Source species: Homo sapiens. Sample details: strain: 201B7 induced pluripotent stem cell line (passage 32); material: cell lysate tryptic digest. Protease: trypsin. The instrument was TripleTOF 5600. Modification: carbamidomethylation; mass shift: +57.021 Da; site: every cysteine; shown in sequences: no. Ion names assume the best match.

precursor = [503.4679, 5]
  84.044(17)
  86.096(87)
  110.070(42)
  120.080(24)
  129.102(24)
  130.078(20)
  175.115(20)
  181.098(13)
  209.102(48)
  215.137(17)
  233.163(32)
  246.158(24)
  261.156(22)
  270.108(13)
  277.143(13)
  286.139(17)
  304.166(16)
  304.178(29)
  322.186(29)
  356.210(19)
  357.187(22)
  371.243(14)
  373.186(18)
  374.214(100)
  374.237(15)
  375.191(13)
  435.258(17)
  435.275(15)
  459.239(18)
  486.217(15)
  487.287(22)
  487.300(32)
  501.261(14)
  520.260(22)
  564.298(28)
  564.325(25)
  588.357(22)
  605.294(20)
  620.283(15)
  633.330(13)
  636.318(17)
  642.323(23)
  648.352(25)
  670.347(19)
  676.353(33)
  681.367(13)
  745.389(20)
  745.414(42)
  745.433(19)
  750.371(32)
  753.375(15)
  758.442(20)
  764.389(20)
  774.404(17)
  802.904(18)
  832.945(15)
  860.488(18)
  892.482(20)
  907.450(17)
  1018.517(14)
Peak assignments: y3+ = 374.214, imm(L/I) = 86.096, b2+ = 209.102, imm(H) = 110.070, b19+++ = 676.353, b7+ = 750.371, y4+ = 487.300, b3+ = 322.186, b3-H2O+ = 304.178, b5+ = 564.325, y2+ = 246.158, y5+ = 588.357, y3-NH3+ = 357.187, y7+ = 758.442, b14++ = 764.389, int. ADV = 286.139, int. IT = 215.137, imm(E-H2O) = 84.044, y15++ = 832.945, b4+ = 435.275
Plausible peptides: {"HALLEADVAAHQDRIDGITIQAR": "very strong"}
Mods: none
Monoisotopic mass: 2512.3146 Da
Explained intensity: 46%
Cleavages seen: 12 of 22
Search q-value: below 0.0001
From protein: Spectrin alpha chain, non-erythrocytic 1 (SPTAN1, Q13813)
Organism: Homo sapiens
Precursor neutral mass: 2512.303 Da